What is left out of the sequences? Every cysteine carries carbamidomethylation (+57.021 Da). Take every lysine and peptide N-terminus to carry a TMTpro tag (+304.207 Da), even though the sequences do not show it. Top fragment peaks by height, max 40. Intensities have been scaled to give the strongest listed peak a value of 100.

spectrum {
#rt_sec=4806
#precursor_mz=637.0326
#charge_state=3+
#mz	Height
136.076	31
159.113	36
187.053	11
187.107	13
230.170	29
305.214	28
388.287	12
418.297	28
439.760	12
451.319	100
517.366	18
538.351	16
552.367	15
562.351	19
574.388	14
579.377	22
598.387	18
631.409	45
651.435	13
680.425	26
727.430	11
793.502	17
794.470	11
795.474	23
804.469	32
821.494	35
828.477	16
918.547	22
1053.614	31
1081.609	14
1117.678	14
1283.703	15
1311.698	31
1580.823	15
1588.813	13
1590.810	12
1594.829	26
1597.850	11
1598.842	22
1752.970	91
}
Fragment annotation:
y1 +K 451.319
y2 +F 598.387
y3 +E 727.430
y4 +T 828.477
b4 821.494
b5 +P 918.547
b6 +Y 1081.609
b8 +TE 1311.698
b4-NH3 804.469
a4 793.502
a6 1053.614
a8 1283.703
Imm-Y 136.076
tag ion 305.214
Hits:
#1 RVFNPYTEFK (confidence 99%)
Modified residues: only the fixed ones; Elemental formula: C78[13C]14H139N17[15N]4O22; Precursor mass error: +0.3 ppm; Protein: EF-hand domain-containing protein D2 (Efhd2, Q9D8Y0); Taxon: Mus musculus; Observed mass: 1908.076 Da

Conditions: The sample was taken from Mus musculus. The sample: material: chondrocytes; extract: total protein (unenriched); fraction: 04. Digestion of the proteins employed trypsin. These spectra were measured on Orbitrap Fusion Lumos.